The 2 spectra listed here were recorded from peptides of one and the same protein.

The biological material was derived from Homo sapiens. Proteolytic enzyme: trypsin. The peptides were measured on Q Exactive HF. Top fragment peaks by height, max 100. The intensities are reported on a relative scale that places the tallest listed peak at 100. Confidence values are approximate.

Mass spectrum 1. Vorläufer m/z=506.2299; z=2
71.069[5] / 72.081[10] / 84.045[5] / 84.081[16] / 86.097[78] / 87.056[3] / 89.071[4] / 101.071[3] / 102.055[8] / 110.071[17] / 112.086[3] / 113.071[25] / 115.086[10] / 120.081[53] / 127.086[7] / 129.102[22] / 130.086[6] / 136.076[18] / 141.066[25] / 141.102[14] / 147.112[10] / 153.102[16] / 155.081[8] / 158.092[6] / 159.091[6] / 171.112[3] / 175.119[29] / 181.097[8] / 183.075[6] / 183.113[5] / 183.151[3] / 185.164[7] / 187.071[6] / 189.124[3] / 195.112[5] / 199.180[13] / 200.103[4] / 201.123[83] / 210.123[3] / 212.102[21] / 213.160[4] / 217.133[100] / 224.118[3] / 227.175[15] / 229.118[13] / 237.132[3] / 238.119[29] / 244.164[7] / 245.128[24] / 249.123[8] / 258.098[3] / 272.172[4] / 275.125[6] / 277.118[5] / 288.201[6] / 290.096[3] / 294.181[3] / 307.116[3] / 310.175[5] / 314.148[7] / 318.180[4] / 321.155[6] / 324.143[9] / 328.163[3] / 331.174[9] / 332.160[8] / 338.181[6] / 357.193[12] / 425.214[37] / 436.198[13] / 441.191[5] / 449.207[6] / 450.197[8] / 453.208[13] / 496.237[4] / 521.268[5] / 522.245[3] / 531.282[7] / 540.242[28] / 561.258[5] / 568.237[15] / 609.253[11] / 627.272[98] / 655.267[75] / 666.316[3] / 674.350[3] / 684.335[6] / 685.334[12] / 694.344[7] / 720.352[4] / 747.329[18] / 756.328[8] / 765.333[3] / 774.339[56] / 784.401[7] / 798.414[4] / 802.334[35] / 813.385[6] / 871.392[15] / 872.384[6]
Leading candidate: [+26.0157]-GGPFSDSYR 85%
Fragment assignments: 84.045: b_1, 112.086: Imm-R-NH3, 113.071: a_2, 120.081: Imm-F, 136.076: Imm-Y, 141.066: b_2, 158.092: y_1-NH3, 175.119: y_1, 210.123: a_3, 238.119: b_3, 290.096: internal-SDS, 314.148: internal-PFS-H2O, 321.155: y_2-NH3, 332.160: internal-PFS, 338.181: y_2, 425.214: y_3, 436.198: y_7²⁺, 540.242: y_4, 627.272: y_5, 756.328: y_6-H2O, 774.339: y_6, 871.392: y_7

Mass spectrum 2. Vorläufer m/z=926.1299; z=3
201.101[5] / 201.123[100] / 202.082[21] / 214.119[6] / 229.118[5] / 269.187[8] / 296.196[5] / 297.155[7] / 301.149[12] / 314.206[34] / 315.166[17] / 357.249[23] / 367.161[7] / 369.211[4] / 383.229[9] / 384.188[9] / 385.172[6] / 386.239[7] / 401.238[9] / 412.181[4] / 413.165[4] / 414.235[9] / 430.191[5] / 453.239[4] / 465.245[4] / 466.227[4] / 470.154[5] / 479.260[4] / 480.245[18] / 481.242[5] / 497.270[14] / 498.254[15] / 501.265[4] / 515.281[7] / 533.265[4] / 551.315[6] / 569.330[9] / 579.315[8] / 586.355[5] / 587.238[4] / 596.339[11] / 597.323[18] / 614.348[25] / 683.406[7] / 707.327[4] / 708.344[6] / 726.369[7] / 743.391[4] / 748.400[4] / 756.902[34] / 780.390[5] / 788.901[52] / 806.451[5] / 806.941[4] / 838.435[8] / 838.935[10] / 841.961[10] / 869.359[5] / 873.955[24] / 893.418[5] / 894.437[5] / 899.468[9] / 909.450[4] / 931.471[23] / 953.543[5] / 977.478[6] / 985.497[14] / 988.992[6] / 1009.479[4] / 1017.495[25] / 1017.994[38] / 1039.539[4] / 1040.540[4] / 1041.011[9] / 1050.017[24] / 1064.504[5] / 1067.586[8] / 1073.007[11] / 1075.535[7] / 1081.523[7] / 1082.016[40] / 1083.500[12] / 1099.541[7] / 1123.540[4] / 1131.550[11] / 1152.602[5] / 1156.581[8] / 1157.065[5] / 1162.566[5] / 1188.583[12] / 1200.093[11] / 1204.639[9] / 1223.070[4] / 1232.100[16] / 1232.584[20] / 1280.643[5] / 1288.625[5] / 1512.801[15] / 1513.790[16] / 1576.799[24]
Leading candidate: SLLSNVEGDN[+0.9840]AVPM[+15.9949]QHNNRPTQPLK 95%
Fragment assignments: 201.123: b_2, 202.082: internal-SN, 214.119: internal-NV, 229.118: internal-VE, 296.196: b_3-H2O, 297.155: internal-LSN-H2O, 301.149: internal-SNV, 314.206: b_3, 315.166: internal-LSN, 357.249: y_3, 383.229: b_4-H2O, 401.238: b_4, 414.235: internal-LSNV, 430.191: internal-SNVE, 497.270: b_5-H2O, 498.254: b_5-NH3, 515.281: b_5, 569.330: y_5-NH3, 586.355: y_5, 596.339: b_6-H2O, 597.323: b_6-NH3, 614.348: b_6, 683.406: y_6, 726.369: b_7-NH3, 743.391: b_7, 756.902: y_13-CH4SO²⁺, 780.390: y_13-NH3²⁺, 788.901: y_13²⁺, 838.435: y_14²⁺, 838.935: y_14²⁺ isotope, 841.961: y_15-CH4SO²⁺, 873.955: y_15²⁺, 899.468: y_16-CH4SO²⁺, 931.471: y_16²⁺, 953.543: y_8, 985.497: y_18-CH4SO²⁺, 988.992: y_17²⁺, 1017.495: y_18²⁺, 1017.994: y_18²⁺ isotope, 1050.017: y_19-CH4SO²⁺, 1067.586: y_9, 1073.007: y_19-H2O²⁺, 1082.016: y_19²⁺, 1083.500: b_11-H2O, 1099.541: y_20-CH4SO²⁺, 1131.550: y_20²⁺, 1188.583: y_21²⁺, 1200.093: y_22-CH4SO²⁺, 1204.639: y_10, 1223.070: y_22-H2O²⁺, 1232.100: y_22²⁺, 1288.625: y_23²⁺, 1512.801: y_13-CH4SO, 1576.799: y_13

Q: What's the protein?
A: Carbonic anhydrase 1 (CA1, P00915).

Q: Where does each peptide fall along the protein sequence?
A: GGPFSDSYR (82-90), SLLSNVEGDNAVPMQHNNRPTQPLK (229-253).

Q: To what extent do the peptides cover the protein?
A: Sequence coverage is 13% (34 of 261 residues).